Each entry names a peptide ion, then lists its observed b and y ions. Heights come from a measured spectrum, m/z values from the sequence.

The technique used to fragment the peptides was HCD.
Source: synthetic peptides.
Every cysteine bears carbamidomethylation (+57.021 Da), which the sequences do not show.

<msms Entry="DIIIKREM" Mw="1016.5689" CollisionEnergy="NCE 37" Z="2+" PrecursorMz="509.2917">
<mz>150.058 229.118 338.694 342.202 395.236 435.202 451.778 563.297 676.381 789.465</mz>
<intensity>3 37 7 7 13 11 3 63 100 79</intensity>
<ann>"y1+" "b2+" "y5++" "b3+" "y6++" "y3+" "y7++" "y4+" "y5+" "y6+"</ann>
</msms>

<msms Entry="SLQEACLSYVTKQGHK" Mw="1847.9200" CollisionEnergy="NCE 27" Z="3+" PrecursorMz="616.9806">
<mz>147.113 201.123 284.172 329.182 341.193 399.235 458.225 469.252 480.767 524.283 529.262 580.825 597.347 660.840 689.292 696.359 698.394 760.880 797.463 824.909 960.526 1047.558 1160.642</mz>
<intensity>5 35 1 10 2 2 5 4 2 14 2 15 3 26 2 48 10 84 6 100 4 9 4</intensity>
<ann>"y1+" "b2+" "y2+" "b3+" "y3+" "y7++" "b4+" "y4+" "y8++" "y9++" "b5+" "y10++" "y5+" "y11++" "b6+" "y12++" "y6+" "y13++" "y7+" "y14++" "y8+" "y9+" "y10+"</ann>
</msms>

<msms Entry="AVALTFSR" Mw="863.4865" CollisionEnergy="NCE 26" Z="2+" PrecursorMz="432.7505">
<mz>171.113 175.119 242.150 262.151 355.234 409.219 510.267 623.351 694.388</mz>
<intensity>31 2 16 2 1 8 35 25 100</intensity>
<ann>"b2+" "y1+" "b3+" "y2+" "b4+" "y3+" "y4+" "y5+" "y6+"</ann>
</msms>

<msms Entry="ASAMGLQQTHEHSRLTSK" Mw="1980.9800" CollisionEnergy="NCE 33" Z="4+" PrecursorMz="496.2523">
<mz>147.113 159.076 230.114 234.145 335.193 414.738 448.277 484.583 522.278 541.285 547.789 584.965 598.313 604.378 608.644 662.342 691.410 726.371 782.913 811.424 828.469 876.944 957.511 1094.570 1195.618</mz>
<intensity>6 28 5 4 2 4 2 3 5 20 12 15 17 1 2 22 8 31 13 100 13 14 8 6 5</intensity>
<ann>"y1+" "b2+" "b3+" "y2+" "y3+" "y7++" "y4+" "y12+++" "y13+++" "y14+++" "y9++" "y15+++" "y10++" "y5+" "y16+++" "y11++" "y6+" "y12++" "y13++" "y14++" "y7+" "y15++" "y8+" "y9+" "y10+"</ann>
</msms>

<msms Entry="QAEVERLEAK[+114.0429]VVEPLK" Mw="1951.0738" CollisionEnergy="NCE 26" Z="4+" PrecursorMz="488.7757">
<mz>147.113 179.128 200.103 260.197 293.184 342.718 357.250 423.558 456.581 463.787 465.949 478.246 486.292 489.604 499.306 508.963 513.764 541.986 563.827 585.000 585.361 602.663 608.679 620.369 634.833 684.429 762.941 812.475 926.567 997.604 1026.521</mz>
<intensity>15 3 5 4 6 4 54 5 7 10 5 2 42 4 12 20 11 23 2 6 100 2 8 4 5 51 10 7 3 2 4</intensity>
<ann>"y1+" "y3++" "b2+" "y2+" "y5++" "y6++" "y3+" "b10+++" "b11+++" "y7++" "y11+++" "b8++" "y4+" "b12+++" "y8++" "y12+++" "b9++" "y13+++" "y9++" "y14+++" "y5+" "b15+++" "y15+++" "y10++" "b10++" "y6+" "y12++" "y13++" "y7+" "y8+" "b9+"</ann>
</msms>

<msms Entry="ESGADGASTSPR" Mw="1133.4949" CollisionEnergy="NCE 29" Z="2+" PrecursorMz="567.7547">
<mz>175.119 217.082 272.172 274.103 345.140 359.204 431.207 459.717 460.167 460.251 503.233 547.283 618.321 675.342 790.369 861.406 918.428</mz>
<intensity>14 12 26 10 4 30 3 3 6 32 4 93 31 100 93 13 35</intensity>
<ann>"y1+" "b2+" "y2+" "b3+" "b4+" "y3+" "y9++" "y10++" "b5+" "y4+" "y11++" "y5+" "y6+" "y7+" "y8+" "y9+" "y10+"</ann>
</msms>

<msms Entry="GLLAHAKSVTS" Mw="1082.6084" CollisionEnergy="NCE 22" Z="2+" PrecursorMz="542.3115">
<mz>106.050 171.113 207.098 284.197 355.234 365.198 400.717 439.266 457.259 489.790 492.293 521.293 563.330 592.330 691.425 729.389 800.426 877.525</mz>
<intensity>100 14 48 29 14 14 24 14 43 81 19 10 10 24 10 29 14 19</intensity>
<ann>"y1+" "b2+" "y2+" "b3+" "b4+" "y7++" "y8++" "b9++" "y9++" "b10++" "b5+" "y5+" "b6+" "y6+" "b7+" "y7+" "y8+" "b9+"</ann>
</msms>

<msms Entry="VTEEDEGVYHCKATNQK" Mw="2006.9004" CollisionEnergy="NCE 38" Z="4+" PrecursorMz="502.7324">
<mz>138.089 147.113 195.111 201.123 275.171 329.499 330.166 345.201 383.854 389.214 425.216 459.209 490.262 493.745 561.299 574.235 575.277 624.811 653.322 689.394 717.843 775.357 839.878 849.425 986.484 1149.547</mz>
<intensity>19 35 4 56 21 3 2 3 4 40 19 4 46 100 67 5 92 19 80 46 25 31 25 95 52 27</intensity>
<ann>"y2++" "y1+" "y3++" "b2+" "y2+" "y8+++" "b3+" "y6++" "y9+++" "y3+" "y7++" "b4+" "y4+" "y8++" "y5+" "b5+" "y9++" "y10++" "y11++" "y6+" "y12++" "y13++" "y14++" "y7+" "y8+" "y9+"</ann>
</msms>

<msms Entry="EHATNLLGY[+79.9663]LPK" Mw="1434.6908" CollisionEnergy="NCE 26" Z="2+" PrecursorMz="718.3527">
<mz>147.113 244.166 267.109 338.146 357.250 439.194 540.232 553.237 600.279 653.831 657.301 666.321 770.385 779.405 836.426 883.469 997.512 1079.456 1098.559 1169.597 1192.540</mz>
<intensity>3 94 94 47 26 15 7 9 7 43 81 21 59 25 4 28 36 15 59 100 30</intensity>
<ann>"y1+" "y2+" "b2+" "b3+" "y3+" "b4+" "b9++" "b5+" "y4+" "y11++" "y5+" "b6+" "y6+" "b7+" "b8+" "y7+" "y8+" "b9+" "y9+" "y10+" "b10+"</ann>
</msms>

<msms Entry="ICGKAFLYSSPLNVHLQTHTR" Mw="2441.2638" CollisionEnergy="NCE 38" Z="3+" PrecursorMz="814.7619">
<mz>175.119 274.122 276.167 331.143 413.226 446.741 514.273 530.276 553.297 642.332 658.365 677.344 755.416 790.428 883.471 892.475 991.543 992.524 1105.586 1218.670 1315.723 1402.755 1489.787</mz>
<intensity>58 33 7 9 11 17 28 26 11 46 27 19 83 14 7 100 41 10 36 10 49 12 16</intensity>
<ann>"y1+" "b2+" "y2+" "b3+" "y3+" "y7++" "y4+" "b5+" "y9++" "y5+" "y11++" "b6+" "y6+" "b7+" "y15++" "y7+" "y8+" "y17++" "y9+" "y10+" "y11+" "y12+" "y13+"</ann>
</msms>

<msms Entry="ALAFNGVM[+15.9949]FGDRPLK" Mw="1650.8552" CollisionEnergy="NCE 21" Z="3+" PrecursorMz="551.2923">
<mz>185.128 256.166 490.255 568.300 625.322 698.856 734.374 790.916</mz>
<intensity>22 6 4 4 13 26 100 2</intensity>
<ann>"b2+" "b3+" "y8++" "y10++" "y11++" "y12++" "y13++" "y14++"</ann>
</msms>

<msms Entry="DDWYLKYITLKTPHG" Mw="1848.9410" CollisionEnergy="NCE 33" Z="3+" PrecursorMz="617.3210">
<mz>213.098 231.061 270.150 310.151 326.692 377.216 411.199 417.140 515.290 539.294 579.338 580.204 635.880 652.378 693.288 717.411 753.425 770.906 810.451 866.509 984.446 1029.573</mz>
<intensity>58 32 5 100 11 21 32 68 26 58 63 21 47 37 32 68 58 11 16 21 37 21</intensity>
<ann>"y2+" "b2+" "y5++" "y3+" "y6++" "y7++" "y4+" "b3+" "y9++" "y5+" "y10++" "b4+" "y11++" "y6+" "b5+" "y12++" "y7+" "b12++" "y13++" "y8+" "b7+" "y9+"</ann>
</msms>

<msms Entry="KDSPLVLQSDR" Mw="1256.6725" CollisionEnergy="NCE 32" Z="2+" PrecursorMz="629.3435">
<mz>175.119 244.129 290.146 331.161 377.178 464.267 505.237 507.783 541.298 618.321 640.366 717.389 753.451 830.473 881.509 927.526 1014.558 1083.568 1129.585</mz>
<intensity>36 32 3 29 13 16 26 8 5 72 12 48 6 23 2 100 81 7 69</intensity>
<ann>"y1+" "b2+" "y2+" "b3+" "y3+" "y8++" "y4+" "y9++" "b5+" "y5+" "b6+" "y6+" "b7+" "y7+" "b8+" "y8+" "y9+" "b10+" "y10+"</ann>
</msms>